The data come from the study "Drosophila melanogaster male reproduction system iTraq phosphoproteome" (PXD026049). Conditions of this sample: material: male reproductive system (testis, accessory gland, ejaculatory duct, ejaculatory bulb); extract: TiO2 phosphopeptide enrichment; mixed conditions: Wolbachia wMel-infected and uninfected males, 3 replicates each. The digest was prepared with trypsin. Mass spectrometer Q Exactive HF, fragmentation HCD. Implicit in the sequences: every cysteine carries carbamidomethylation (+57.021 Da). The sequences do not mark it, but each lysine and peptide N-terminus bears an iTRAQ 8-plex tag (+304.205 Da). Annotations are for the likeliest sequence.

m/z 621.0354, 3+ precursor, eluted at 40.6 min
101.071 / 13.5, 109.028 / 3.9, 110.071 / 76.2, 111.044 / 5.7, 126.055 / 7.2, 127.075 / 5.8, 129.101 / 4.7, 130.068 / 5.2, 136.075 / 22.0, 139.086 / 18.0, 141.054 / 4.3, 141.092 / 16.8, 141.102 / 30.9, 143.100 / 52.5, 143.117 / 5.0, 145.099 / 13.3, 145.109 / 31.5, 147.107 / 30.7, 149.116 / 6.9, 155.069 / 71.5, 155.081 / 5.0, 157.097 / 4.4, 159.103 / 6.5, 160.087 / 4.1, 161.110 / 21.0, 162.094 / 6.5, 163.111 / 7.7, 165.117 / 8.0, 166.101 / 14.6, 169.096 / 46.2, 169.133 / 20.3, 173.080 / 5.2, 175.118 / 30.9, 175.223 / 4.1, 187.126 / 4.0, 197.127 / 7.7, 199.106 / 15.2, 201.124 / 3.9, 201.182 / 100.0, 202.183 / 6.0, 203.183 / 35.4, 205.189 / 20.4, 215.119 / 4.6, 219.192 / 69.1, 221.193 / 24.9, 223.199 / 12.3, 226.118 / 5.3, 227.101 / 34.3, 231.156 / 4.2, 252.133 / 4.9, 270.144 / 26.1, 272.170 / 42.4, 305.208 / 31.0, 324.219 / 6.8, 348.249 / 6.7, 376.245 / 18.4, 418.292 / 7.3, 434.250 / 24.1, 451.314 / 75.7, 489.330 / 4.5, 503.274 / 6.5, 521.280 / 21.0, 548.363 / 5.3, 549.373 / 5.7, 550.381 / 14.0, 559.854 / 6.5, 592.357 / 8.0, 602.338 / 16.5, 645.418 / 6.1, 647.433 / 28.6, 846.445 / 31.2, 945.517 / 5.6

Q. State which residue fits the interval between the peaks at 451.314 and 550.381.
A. Taking the difference yields 99.067, in agreement with valine (V), residue mass 99.068.

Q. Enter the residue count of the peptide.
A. It contains 12 residues.

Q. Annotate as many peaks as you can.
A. 451.314 = y1 +K | 550.381 = y2 +V | 647.433 = y3 +P | 324.219 = y3²⁺ | 434.250 = b1 +E | 521.280 = b2 +S | 846.445 = b5 +VPE | 945.517 = b6 +V | 503.274 = b2-H2O | 602.338 = b3-H2O | 592.357 = a3 | 305.208 = whole tag

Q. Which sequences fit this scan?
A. {"ESVPEVPATPVK": "99%"}

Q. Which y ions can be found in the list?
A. y1, y2 and y3.

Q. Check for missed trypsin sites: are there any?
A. Missed sites: 0.

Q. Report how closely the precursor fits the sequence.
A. The error is +1.4 ppm relative to the theoretical m/z of 621.0345.